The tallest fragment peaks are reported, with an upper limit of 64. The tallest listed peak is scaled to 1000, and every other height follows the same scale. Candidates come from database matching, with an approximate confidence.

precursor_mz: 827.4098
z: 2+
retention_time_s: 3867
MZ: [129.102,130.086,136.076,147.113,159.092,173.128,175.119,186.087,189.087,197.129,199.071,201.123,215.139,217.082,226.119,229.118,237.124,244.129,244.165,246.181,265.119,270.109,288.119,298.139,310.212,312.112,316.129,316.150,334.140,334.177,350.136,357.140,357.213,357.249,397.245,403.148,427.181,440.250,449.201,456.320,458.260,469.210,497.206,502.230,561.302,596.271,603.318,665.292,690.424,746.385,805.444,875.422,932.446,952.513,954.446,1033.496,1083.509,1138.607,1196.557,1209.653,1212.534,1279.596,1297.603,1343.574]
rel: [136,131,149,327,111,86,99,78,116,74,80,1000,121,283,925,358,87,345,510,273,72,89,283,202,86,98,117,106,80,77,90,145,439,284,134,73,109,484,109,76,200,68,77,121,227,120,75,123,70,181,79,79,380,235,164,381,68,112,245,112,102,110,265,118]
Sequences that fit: {"[Carbamyl]-SLLTYTGEGQWEVK": "99%"}
Formula: C74H112N18O25
Calculated monoisotopic mass: 1652.8046 Da
Mass error: +0.3 ppm
Share of listed intensity explained: 64%
Species: Homo sapiens
Peak labels:
- 129.102: y1-H2O
- 130.086: y1-NH3
- 136.076: imm. Y
- 147.113: y1
- 159.092: imm. W
- 186.087: int GQ
- 197.129: int LT-H2O
- 201.123: int EV-CO
- 215.139: int LT
- 226.119: b2-H2O
- 229.118: int EV
- 237.124: int TY-CO
- 244.129: b2
- 246.181: y2
- 265.119: int TY
- 270.109: int TGE-H2O
- 288.119: int TGE
- 316.129: int WE
- 357.213: b3
- 440.250: b4-H2O
- 458.260: b4
- 561.302: y4
- 603.318: b5-H2O
- 746.385: y6
- 875.422: y7
- 932.446: y8
- 1033.496: y9
- 1196.557: y10
- 1279.596: b11
- 1297.603: y11

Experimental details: The sample material stems from Homo sapiens. The sample: clinical group: histologically normal; time: adult; material: monocytes; extract: basic reversed-phase peptide fractionation; method: basic reversed-phase fractionation, LTQ Orbitrap Elite; fraction: 14. For these spectra the fragmentation method was HCD.